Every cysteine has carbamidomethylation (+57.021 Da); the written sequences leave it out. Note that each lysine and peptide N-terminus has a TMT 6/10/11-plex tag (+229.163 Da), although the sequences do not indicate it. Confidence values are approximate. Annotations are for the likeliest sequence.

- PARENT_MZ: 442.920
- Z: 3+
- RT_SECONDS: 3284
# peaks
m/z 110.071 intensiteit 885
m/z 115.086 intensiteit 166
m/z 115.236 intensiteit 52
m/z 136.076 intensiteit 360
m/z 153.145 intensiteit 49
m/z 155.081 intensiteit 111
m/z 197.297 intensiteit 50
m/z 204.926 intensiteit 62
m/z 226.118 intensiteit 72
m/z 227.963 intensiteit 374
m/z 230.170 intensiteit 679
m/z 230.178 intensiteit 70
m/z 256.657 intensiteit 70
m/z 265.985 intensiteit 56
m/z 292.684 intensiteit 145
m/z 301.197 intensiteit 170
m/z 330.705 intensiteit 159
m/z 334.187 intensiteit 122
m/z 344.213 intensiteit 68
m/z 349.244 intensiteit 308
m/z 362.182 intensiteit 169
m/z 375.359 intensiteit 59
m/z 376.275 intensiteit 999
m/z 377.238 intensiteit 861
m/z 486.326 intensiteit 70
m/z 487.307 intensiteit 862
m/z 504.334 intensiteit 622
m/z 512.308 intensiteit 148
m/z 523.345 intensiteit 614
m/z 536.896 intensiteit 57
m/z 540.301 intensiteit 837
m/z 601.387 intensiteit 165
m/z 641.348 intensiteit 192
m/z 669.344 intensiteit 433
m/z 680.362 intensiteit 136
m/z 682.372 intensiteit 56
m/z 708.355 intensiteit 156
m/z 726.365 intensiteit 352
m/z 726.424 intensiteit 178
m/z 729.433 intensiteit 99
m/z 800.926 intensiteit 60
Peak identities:
y1 +K	376.275
y2 +Q	504.334
y3 +P	601.387
y3++	301.197
b1 +F	377.238
b2 +Y	540.301
b3 +E	669.344
b4 +G	726.365
y2-H2O	486.326
y2-NH3	487.307
y3-NH3++	292.684
b4-H2O	708.355
a1	349.244
a2	512.308
a3	641.348
int. GP	155.081
int. PQ	226.118
immonium Y	136.076
tag ion	230.170
Proposed sequence: FYEGPQK
Est. probability: 99%
Modified residues: only the fixed ones | Chemical formula: C57[13C]8H97N11[15N]2O16 | Monoisotopic mass: 1325.7385 Da | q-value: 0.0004 | Protein match: Probable elongation factor 1-delta (eEF1delta, Q9VL18) | Protein's organism: Drosophila melanogaster | Precursor neutral mass: 1325.738 Da | Stretches of unproven order: none

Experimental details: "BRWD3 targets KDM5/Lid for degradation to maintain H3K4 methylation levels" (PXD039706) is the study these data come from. Source organism: Drosophila melanogaster. Sample conditions: material: embryos; time: 18-24 h after egg laying; extract: anti-HA immunoprecipitation; mixed conditions: BRWD3-HA IP and Oregon-R control IP, 3 replicates each. Protein cleavage by trypsin. MS instrument: Orbitrap Fusion | fragmentation: HCD.